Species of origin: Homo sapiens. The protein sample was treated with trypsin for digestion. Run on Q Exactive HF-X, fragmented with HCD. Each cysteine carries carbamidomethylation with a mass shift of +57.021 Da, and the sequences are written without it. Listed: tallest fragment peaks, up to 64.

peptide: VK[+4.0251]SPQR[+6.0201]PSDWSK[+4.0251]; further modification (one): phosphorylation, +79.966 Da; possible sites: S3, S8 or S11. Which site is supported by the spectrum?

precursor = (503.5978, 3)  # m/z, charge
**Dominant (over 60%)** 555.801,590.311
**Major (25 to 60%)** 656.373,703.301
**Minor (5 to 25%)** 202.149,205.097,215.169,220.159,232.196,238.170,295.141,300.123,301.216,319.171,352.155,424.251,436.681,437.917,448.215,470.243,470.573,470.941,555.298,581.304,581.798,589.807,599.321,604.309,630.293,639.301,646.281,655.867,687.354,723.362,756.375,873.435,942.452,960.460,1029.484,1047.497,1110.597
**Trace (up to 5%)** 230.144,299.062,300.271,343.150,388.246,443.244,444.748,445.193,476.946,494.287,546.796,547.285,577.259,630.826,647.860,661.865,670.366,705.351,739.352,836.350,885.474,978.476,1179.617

It sits on S3: VK[+4.0251]S[+79.9663]PQR[+6.0201]PSDWSK[+4.0251]. Evidence: y9++ at 555.801, y6 at 723.362 and y9 at 1110.597. Fits S3. Does not fit S8. S3, not S11, is consistent with y2 at 238.170, y3 at 424.251 and y9++ at 555.801.

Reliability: 0.99
Identified fragments:
- 215.17: b2-NH3
- 220.16: y2-H2O
- 232.20: b2
- 238.17: y2
- 300.12: int. K[+4.0251]S[+79.9663]
- 301.22: b3-H3PO4
- 424.25: y3
- 443.24: y7++
- 470.57: y11+++
- 470.94: precursor-H3PO4+++
- 494.29: b9-H3PO4++
- 546.80: y9-H2O++
- 547.29: y9-NH3++
- 555.80: y9++
- 590.31: y10-H3PO4++
- 630.29: y10-H2O++
- 639.30: y10++
- 656.37: y11-H3PO4++
- 687.35: int. PQR[+6.0201]PSD
- 723.36: y6
- 885.47: y7
- 1110.60: y9
- 1179.62: y10-H3PO4